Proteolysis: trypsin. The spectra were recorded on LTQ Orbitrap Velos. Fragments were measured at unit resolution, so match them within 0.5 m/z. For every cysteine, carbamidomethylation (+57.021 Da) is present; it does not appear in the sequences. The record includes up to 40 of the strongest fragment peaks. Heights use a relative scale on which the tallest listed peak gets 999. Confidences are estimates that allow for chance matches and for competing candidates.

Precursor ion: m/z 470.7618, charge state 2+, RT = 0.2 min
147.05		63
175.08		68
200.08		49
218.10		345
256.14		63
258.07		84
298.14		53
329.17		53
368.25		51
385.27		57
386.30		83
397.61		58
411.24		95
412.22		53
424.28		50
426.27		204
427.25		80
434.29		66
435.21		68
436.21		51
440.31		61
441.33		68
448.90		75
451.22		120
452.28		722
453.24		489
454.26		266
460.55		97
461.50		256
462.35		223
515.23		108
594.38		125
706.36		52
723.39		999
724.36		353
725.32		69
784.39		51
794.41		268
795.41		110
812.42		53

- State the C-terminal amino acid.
  The residue is lysine (K).

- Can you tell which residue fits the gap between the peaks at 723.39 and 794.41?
  The spacing of 71.02 matches alanine (A), whose residue mass is 71.04.

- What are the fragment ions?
  147.05 [y1+ +K]; 218.10 [y2+ +A]; 515.23 [y5+ +PAE]; 258.07 [y5++]; 784.39 [y8+ +APT]; 426.27 [b4+]; 594.38 [b6+ +PA]; 723.39 [b7+ +E]; 794.41 [b8+ +A]; 329.17 [y3-H2O+]; 706.36 [b7-NH3+]; 427.25 [b4+ M+1]; 724.36 [b7+ M+1]; 795.41 [b8+ M+1]

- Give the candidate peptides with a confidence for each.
  1. RAPTPAEAK (very strong, 99%)

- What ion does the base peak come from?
  The annotation at m/z 723.39 is b7+, which stands for the first 7 residues (RAPTPAE), charge 1+.

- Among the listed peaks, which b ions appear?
  b4, b6, b7 and b8.

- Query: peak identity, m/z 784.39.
  m/z 784.39: y8+, the last 8 residues (APTPAEAK), charge 1+.

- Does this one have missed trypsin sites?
  The missed-cleavage count is 1, with no cut after R1.